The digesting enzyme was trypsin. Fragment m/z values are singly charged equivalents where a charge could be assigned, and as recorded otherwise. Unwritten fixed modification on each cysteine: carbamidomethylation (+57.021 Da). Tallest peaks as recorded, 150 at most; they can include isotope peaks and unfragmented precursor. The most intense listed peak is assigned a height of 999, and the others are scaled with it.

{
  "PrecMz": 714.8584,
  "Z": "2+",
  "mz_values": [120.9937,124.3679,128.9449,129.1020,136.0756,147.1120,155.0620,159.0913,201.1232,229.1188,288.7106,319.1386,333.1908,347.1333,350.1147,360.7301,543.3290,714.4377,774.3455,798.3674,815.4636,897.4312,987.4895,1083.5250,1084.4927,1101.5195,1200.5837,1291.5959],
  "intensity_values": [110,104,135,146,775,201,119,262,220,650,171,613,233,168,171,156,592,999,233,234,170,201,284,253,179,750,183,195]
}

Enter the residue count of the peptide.
Length: 13 residues.

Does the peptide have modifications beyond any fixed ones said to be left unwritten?
No, there is none to report.

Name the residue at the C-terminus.
Lysine (K).

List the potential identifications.
IDVNGDNASPLWK
Reliability: 0.99
Other contenders: none in contention

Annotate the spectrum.
129.1020: y(1)-H2O+ | 147.1120: y(1)+ | 159.0913: imm W | 201.1232: a(2)+ | 229.1188: b(2)+ | 333.1908: y(2)+ | 543.3290: y(4)+ | 987.4895: y(9)+ | 1083.5250: y(10)-H2O+ | 1084.4927: y(10)-NH3+ | 1101.5195: y(10)+ | 1200.5837: y(11)+

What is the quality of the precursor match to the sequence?
Computed m/z 714.8595, giving -1.6 ppm error.

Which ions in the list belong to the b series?
b2.

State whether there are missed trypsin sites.
No, none.